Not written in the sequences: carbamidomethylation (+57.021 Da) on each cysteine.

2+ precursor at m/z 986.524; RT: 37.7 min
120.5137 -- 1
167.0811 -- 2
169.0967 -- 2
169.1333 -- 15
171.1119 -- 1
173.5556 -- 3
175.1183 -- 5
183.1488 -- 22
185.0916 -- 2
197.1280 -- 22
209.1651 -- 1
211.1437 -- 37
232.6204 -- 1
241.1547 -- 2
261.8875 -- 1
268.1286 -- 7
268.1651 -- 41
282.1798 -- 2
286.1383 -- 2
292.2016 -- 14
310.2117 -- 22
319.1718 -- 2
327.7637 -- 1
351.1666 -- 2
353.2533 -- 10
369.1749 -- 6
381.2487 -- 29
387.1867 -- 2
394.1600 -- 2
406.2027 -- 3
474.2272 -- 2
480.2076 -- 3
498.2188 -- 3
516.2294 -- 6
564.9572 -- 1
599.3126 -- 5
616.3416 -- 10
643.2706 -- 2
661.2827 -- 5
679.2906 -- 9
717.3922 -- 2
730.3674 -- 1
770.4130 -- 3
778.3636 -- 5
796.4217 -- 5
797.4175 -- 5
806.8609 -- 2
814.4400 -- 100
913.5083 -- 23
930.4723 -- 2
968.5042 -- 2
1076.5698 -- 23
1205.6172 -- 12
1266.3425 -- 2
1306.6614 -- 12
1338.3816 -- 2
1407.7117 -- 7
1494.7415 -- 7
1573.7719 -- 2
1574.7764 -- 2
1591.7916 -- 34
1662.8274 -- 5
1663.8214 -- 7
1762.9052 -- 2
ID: LPVAPSTTEYVPTPISGSR [confident, 99%]
Monoisotopic mass: 1971.0313 Da
Matched intensity: 90%
Backbone bonds with an ion: 15 of 18
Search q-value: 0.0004
Precursor neutral mass: 1971.033 Da
Order not shown by the fragments: L1-P2, P14-I15, G17-S18
Ion assignments:
PS-H2O internal: 167.0811
AP internal: 169.0967
PV-CO internal: 169.1333
VA internal: 171.1119
y1: 175.1183
a2: 183.1488
PS internal: 185.0916
PV internal: 197.1280
b2: 211.1437
PST-H2O internal: 268.1286
PVA internal: 268.1651
PST internal: 286.1383
b3-H2O: 292.2016
b3: 310.2117
y3: 319.1718
a4: 353.2533
b4: 381.2487
PSTT internal: 387.1867
TEY internal: 394.1600
y4: 406.2027
PSTTE internal: 516.2294
y6-NH3: 599.3126
y6: 616.3416
PSTTEY internal: 679.2906
y7: 717.3922
y8-H2O: 796.4217
y8-NH3: 797.4175
y8: 814.4400
y9: 913.5083
y10: 1076.5698
y11: 1205.6172
y12: 1306.6614
y13: 1407.7117
y14: 1494.7415
y15-H2O: 1573.7719
y15-NH3: 1574.7764
y15: 1591.7916
y16: 1662.8274
y16 isotope: 1663.8214

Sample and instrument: The sample was digested using trypsin. The mass spectrometer was Orbitrap Fusion.